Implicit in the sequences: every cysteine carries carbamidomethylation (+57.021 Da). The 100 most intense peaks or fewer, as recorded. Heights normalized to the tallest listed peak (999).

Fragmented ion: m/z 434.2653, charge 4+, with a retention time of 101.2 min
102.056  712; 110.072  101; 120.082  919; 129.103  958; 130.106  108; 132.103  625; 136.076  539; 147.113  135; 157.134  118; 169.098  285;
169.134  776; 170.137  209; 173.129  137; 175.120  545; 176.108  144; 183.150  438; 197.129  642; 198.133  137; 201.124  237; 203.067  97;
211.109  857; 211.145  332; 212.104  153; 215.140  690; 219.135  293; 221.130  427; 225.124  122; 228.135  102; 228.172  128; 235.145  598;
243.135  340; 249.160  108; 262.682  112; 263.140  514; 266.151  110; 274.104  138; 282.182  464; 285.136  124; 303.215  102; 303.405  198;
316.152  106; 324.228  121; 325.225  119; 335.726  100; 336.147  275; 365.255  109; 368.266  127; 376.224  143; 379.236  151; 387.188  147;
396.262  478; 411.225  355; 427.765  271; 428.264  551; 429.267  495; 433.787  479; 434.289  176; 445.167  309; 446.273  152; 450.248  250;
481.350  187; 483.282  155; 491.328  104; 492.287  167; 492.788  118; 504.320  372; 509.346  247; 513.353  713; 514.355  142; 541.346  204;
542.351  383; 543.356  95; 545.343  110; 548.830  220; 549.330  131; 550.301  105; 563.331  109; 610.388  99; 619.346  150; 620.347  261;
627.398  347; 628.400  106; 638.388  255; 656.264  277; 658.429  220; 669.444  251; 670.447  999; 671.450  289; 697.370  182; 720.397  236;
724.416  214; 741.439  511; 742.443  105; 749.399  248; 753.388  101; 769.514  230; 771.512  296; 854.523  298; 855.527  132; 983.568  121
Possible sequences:
#1 KVPALELELNNPIKR (prob. 0.99)
Formula: C78H136N22O22; Theoretical neutral mass: 1733.0200 Da; Precursor mass error: +7.0 ppm; Explained intensity: 28%; Backbone bonds with an ion: 12 of 14; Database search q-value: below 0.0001; Order not shown by the fragments: K1-V2, P12-I13
Peak labels: imm(E) = 102.056 | y1 = 175.120 | b2-17 = 211.145 | b2 = 228.172 | int(PAL) = 282.182 | y2 = 303.215 | b3 = 325.225 | a4 = 368.266 | b4-17 = 379.236 | b4 = 396.262 | int(PALE) = 411.225 | y7(2+) = 427.765 | a5 = 481.350 | y8-18(2+) = 483.282 | y8(2+) = 492.287 | y8(2+) M+1 = 492.788 | b5 = 509.346 | y4 = 513.353 | y4 M+1 = 514.355 | y9(2+) = 548.830 | y9(2+) M+1 = 549.330 | y5 = 627.398 | y5 M+1 = 628.400 | b6 = 638.388 | y6-17 = 724.416 | y6 = 741.439 | y6 M+1 = 742.443 | y7 = 854.523 | y7 M+1 = 855.527 | y8 = 983.568

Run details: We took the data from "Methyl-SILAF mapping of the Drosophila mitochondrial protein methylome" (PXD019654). The sample material stems from Drosophila melanogaster. Enzyme: trypsin. Fragmentation technique: HCD.